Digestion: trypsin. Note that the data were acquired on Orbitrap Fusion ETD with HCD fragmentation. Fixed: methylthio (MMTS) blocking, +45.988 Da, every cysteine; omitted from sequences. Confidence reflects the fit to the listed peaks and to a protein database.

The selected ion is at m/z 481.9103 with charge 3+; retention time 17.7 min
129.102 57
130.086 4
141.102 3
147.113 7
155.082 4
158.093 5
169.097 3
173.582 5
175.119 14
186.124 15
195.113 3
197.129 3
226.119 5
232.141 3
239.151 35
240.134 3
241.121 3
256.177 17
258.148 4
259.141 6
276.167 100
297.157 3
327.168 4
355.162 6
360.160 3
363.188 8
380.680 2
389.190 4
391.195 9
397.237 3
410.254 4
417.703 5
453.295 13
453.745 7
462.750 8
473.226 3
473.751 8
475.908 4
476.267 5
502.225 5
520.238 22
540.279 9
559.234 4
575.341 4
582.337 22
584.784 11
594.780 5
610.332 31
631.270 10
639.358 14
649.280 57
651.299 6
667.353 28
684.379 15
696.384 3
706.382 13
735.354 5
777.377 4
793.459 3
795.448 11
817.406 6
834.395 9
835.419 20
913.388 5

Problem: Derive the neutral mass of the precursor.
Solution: That works out to 1442.709 Da: (m/z − 1.00728) × 3.

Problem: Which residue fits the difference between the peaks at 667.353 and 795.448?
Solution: Taking the difference yields 128.095, in agreement with lysine (K), residue mass 128.095.

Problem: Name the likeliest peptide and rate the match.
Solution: VRPGAEGKEEDTR (99%)

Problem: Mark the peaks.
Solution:
155.08,PG internal
158.09,y1-NH3
175.12,y1
186.12,GK internal
226.12,PGA internal
232.14,b5-H2O++
239.15,b2-NH3
256.18,b2
259.14,y2-NH3
276.17,y2
297.16,b6-NH3++
355.16,PGAE internal
380.68,y6-NH3++
389.19,y6++
391.20,y3
410.25,b4
417.70,y7++
453.75,b9-H2O++
462.75,b9++
475.91,precursor-H2O+++
502.23,y4-H2O
520.24,y4
540.28,PGAEGK internal
582.34,a6
584.78,b11++
594.78,y11++
610.33,b6
631.27,y5-H2O
639.36,a7
649.28,y5
667.35,b7
777.38,y6
795.45,b8
834.40,y7